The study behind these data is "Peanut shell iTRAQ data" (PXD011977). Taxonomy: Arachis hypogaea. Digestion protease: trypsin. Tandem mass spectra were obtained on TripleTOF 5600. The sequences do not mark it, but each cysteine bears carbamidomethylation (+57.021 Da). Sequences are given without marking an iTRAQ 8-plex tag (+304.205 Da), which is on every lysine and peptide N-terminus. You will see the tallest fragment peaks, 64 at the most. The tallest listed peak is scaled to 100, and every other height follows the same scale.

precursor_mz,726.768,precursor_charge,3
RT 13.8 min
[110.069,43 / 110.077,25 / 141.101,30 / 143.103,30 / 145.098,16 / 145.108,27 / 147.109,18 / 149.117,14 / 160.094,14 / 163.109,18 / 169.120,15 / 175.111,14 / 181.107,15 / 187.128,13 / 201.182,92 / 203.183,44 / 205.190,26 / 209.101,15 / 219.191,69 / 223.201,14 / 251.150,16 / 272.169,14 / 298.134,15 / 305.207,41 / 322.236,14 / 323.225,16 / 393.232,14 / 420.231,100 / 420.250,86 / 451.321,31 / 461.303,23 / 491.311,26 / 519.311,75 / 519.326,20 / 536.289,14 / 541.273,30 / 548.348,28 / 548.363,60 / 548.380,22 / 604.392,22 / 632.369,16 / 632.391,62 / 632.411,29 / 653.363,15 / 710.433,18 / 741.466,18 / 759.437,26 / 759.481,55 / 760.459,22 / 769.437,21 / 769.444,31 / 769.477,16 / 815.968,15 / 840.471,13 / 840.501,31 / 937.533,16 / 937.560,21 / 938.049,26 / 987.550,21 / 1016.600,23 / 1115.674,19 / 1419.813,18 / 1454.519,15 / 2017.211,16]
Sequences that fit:
1. DVIHAFKPNPK, confident, 99%
PTMs: only the fixed ones | Elemental formula: C80[13C]21H164N25[15N]3O24 | Theoretical neutral mass: 2177.3089 Da | Intensity explained: 27% | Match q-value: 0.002 | Protein: Catalase (Ahy_A08g037744, A0A445BRP0) | Species: Arachis hypogaea | Observed mass: 2177.282 Da
Labelled peaks:
  110.069 imm(H)
  451.321 y1
  491.311 a2
  519.311 b2
  548.363 y2
  604.392 a3
  632.391 b3
  710.433 b7++
  759.481 y4
  769.444 b4
  815.968 b9++
  840.501 b5
  987.550 b6